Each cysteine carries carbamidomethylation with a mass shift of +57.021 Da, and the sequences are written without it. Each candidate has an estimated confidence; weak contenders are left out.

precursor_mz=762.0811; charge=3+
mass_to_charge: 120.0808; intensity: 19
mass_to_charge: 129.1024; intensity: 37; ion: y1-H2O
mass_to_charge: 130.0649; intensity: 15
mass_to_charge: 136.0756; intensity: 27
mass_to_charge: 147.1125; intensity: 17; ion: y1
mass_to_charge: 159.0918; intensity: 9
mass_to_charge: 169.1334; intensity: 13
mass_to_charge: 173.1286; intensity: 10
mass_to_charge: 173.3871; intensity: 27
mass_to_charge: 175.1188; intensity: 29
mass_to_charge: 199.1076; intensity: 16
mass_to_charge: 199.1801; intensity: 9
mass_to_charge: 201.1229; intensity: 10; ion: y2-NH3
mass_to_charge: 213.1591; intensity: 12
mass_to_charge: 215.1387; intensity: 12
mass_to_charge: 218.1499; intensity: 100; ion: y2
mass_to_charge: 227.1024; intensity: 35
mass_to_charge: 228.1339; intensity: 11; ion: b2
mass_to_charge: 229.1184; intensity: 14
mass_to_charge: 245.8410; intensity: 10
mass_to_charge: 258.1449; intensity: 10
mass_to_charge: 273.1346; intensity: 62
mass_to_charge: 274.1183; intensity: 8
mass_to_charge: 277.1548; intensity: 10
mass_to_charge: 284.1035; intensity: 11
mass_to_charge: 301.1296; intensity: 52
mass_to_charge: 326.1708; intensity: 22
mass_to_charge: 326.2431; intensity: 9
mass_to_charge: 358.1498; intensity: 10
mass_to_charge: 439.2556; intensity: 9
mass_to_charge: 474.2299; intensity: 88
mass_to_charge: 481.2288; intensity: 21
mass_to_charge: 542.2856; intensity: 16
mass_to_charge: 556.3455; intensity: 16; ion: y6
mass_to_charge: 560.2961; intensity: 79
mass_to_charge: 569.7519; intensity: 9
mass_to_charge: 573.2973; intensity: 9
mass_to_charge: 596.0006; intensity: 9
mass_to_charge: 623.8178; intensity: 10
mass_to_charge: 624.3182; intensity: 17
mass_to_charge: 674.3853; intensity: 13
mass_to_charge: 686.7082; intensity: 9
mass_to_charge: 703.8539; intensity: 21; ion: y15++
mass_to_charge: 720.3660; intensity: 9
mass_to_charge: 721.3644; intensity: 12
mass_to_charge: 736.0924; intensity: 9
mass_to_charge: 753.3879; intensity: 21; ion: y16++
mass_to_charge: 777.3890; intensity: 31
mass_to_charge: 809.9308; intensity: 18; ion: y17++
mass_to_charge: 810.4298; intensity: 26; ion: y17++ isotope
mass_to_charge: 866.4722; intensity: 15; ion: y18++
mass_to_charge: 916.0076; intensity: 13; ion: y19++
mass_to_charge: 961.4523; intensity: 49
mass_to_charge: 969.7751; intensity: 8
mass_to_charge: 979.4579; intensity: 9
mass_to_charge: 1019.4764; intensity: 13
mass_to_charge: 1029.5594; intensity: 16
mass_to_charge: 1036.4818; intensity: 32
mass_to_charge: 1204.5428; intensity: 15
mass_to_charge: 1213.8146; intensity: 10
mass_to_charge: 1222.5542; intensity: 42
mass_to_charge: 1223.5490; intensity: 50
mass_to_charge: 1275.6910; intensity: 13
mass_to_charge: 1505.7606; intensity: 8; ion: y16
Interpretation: LNPEVIIVGGGINHAEDPVAAAK
Estimated confidence: 90%
Close rivals: nothing close
Modifications: none
Precursor error: -0.4 ppm
Explained intensity: 23%
Bonds covered: 9 of 22
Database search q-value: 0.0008
Precursor neutral mass: 2283.221 Da

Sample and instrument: Experimental condition: organism: human gut microbiota; material: fecal microbes (stool). The sample was digested using trypsin. Spectra from Orbitrap Fusion, fragmentation method HCD.